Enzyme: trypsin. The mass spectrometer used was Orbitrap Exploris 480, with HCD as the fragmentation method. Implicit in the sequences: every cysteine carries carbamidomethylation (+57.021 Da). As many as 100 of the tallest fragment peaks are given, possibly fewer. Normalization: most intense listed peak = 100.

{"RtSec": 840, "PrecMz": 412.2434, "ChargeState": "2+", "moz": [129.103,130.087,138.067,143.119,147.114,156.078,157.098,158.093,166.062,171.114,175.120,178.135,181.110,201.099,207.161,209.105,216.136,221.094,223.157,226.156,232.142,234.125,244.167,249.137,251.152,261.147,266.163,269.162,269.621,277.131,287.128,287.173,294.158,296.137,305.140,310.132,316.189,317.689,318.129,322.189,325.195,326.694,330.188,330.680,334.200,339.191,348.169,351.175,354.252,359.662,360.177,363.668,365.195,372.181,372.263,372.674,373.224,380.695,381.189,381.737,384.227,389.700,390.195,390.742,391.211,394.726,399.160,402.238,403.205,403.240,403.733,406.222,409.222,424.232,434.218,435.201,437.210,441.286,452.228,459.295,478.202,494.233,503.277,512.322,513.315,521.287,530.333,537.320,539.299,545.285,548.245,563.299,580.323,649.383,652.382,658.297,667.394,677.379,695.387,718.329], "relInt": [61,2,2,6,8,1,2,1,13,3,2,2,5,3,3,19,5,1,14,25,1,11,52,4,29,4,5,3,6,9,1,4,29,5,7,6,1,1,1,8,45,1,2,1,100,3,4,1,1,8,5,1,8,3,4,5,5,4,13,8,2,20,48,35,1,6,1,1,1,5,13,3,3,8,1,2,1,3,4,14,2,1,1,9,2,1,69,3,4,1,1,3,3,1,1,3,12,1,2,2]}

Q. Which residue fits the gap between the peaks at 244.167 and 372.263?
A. A gap of 128.096 fits lysine (K), residue mass 128.095.

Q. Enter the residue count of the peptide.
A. Its length is 7 residues.

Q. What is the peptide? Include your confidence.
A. [+43.0058]-LHASKPK
Reliability: probable, 85%
Also possible: none

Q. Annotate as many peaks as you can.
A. 129.103 a(1) | 130.087 y(1)-NH3 | 147.114 y(1) | 157.098 b(1) | 181.110 int(HA-CO) | 209.105 int(HA) | 216.136 int(SK) | 226.156 y(2)-H2O | 244.167 y(2) | 266.163 a(2) | 269.162 int(ASK-H2O) | 287.173 int(ASK) | 294.158 b(2) | 296.137 int(HAS) | 325.195 y(6)-H2O^2+ | 330.188 b(6)-H2O^2+ | 330.680 b(6)-NH3^2+ | 334.200 y(6)^2+ | 339.191 b(6)^2+ | 354.252 y(3)-H2O | 365.195 b(3) | 372.263 y(3) | 384.227 int(ASKP) | 403.240 prec-H2O^2+ | 403.733 prec-NH3^2+ | 424.232 a(4) | 434.218 b(4)-H2O | 441.286 y(4)-H2O | 452.228 b(4) | 459.295 y(4) | 512.322 y(5)-H2O | 530.333 y(5) | 563.299 b(5)-NH3 | 580.323 b(5) | 649.383 y(6)-H2O | 667.394 y(6) | 677.379 b(6)

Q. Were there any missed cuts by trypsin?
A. No.

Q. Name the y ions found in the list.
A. y1, y2, y3, y4, y5 and y6.

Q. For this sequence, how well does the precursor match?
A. Computed m/z 412.2429, giving +1.3 ppm error.